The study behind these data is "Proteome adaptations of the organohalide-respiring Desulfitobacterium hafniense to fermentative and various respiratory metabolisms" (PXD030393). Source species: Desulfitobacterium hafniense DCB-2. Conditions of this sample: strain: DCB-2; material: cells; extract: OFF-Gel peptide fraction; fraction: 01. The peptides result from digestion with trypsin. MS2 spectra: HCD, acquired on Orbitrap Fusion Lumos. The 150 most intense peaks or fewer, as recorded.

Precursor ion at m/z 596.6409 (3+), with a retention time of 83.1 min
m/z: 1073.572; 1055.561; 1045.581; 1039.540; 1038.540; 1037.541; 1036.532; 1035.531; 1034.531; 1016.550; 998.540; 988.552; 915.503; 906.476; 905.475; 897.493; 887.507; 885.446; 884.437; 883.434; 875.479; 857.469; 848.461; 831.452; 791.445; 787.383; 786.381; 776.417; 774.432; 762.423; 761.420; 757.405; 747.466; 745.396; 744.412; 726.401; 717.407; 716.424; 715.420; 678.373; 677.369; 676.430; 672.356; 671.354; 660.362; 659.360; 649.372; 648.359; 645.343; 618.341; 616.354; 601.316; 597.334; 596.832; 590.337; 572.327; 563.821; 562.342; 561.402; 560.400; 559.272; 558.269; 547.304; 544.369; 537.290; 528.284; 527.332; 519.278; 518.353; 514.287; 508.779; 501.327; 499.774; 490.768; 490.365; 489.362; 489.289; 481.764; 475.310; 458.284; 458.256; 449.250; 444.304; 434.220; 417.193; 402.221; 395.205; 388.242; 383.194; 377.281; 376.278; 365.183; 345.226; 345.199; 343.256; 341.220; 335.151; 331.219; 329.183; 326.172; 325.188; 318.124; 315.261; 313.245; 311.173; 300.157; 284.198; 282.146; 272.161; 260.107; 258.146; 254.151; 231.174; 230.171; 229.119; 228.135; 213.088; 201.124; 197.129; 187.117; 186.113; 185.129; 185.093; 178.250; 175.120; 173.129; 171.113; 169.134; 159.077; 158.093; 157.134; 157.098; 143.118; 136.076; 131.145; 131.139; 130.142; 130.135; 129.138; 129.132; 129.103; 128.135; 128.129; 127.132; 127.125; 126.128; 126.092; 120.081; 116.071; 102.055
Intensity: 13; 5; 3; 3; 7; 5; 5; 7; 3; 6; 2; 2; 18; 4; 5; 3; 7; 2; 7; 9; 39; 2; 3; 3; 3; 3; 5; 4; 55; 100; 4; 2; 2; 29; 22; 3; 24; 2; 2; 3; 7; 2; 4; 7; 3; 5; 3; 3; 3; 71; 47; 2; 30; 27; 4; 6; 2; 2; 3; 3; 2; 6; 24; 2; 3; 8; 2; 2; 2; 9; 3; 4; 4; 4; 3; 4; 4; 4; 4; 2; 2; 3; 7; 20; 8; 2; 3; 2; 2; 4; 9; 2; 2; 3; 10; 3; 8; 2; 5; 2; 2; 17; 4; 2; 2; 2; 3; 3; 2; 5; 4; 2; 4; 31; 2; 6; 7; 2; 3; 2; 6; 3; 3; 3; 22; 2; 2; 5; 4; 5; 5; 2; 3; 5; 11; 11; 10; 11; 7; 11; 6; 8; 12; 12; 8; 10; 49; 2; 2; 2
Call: (+229.16)-TGTTSLDPDIYGYR [very likely, 90%]
Modified residues: a TMT 6/10/11-plex tag on the N-terminus
Formula: C76[13C]4H123N18[15N]O27
Precursor error: +3.8 ppm
Explained intensity: 23%
Backbone bonds with an ion: 11 of 13
Protein match: Penicillin-binding protein 1A (Dhaf_0235, B8G0N4)
Taxon: Desulfitobacterium hafniense
Matched peaks: y1 175.120; y3 395.205; y4 558.269; y5 671.354; y6 786.381; y7 883.434; b1 331.219; b2 388.242; b3 489.289; b4 590.337; b5 677.369; b7 905.475; y1-NH3 158.093; b4-H2O 572.327; b5-H2O 659.360; a4 562.342; a5 649.372; Imm-Y 136.076; whole tag 230.171; tag reporter 126.128; tag reporter 127.125; tag reporter 127.132; tag reporter 128.129; tag reporter 128.135; tag reporter 129.132; tag reporter 129.138; tag reporter 130.135; tag reporter 130.142; tag reporter 131.139; tag reporter 131.145; whole tag M+1 231.174; y4 M+1 559.272; b5-H2O M+1 660.362; y5 M+1 672.356; b5 M+1 678.373; y6 M+1 787.383; y7 M+1 884.437; y7 M+2 885.446; b7 M+1 906.476